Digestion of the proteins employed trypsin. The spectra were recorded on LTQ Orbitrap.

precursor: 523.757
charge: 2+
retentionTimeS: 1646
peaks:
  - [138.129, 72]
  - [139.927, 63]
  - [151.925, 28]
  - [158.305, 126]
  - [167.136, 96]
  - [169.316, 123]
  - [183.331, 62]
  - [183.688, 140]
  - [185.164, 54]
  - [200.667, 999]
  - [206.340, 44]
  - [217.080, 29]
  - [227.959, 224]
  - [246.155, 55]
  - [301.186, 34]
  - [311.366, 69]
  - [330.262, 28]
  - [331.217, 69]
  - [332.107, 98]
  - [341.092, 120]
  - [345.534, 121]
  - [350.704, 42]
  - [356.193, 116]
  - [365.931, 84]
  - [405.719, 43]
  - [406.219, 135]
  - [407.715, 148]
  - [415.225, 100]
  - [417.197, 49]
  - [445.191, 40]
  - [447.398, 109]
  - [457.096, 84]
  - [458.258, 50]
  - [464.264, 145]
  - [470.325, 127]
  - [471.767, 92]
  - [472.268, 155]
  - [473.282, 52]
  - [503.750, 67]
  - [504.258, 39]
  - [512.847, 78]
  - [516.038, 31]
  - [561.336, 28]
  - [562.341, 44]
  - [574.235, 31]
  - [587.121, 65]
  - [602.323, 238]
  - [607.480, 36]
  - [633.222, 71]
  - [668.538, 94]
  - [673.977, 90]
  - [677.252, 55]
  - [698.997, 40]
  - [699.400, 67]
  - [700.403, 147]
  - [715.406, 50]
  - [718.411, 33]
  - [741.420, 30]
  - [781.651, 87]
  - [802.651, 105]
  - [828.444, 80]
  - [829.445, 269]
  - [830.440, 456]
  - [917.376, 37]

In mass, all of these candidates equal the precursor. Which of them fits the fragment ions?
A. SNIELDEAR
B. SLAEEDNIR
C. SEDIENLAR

The answer is C, SEDIENLAR. Matched ions (b and y): 1 for A, 0 for B and 9 for C.

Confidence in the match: almost certain
Fragment matches:
* 830.440 = y7
* 602.323 = y5
* 332.107 = b3
* 246.155 = y2
* 473.282 = y4
* 715.406 = y6
* 417.197 = a4
* 445.191 = b4
* 574.235 = b5
* 217.080 = b2